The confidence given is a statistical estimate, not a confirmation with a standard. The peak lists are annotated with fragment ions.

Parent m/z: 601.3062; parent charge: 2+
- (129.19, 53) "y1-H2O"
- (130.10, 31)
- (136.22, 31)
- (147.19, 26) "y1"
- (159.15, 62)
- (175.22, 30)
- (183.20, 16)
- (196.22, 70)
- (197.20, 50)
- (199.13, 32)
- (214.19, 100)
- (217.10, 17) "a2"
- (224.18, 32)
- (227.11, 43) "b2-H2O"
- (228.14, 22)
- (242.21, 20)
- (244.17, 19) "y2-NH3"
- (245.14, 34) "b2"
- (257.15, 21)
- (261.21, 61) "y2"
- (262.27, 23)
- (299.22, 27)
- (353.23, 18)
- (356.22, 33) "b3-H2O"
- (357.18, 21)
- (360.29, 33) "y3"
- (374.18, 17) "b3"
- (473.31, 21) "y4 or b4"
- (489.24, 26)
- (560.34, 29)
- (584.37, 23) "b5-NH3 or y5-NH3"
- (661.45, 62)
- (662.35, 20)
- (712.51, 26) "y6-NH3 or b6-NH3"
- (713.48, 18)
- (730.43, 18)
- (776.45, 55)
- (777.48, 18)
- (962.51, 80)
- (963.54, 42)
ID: EDEVQQIVNK
Assignment confidence: firm
Other candidates: none
PTMs: none; Theoretical neutral mass: 1200.5986 Da; Mass error: -0.7 ppm; Matched intensity: 29%; Bonds covered: 5 of 9; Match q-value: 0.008; Neutral mass: 1200.598 Da; Residues whose order the peaks leave open: E1-D2, V4-I7

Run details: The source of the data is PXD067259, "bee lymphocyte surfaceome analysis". The sample originates from Apis mellifera. The sample: material: hemocytes; extract: cell-surface tryptic shaving peptides. Proteins were subjected to digestion with trypsin. Spectra were acquired by HCD fragmentation; the instrument was Orbitrap Exploris 240. Fragment masses are of low resolution, good to about 0.5 m/z.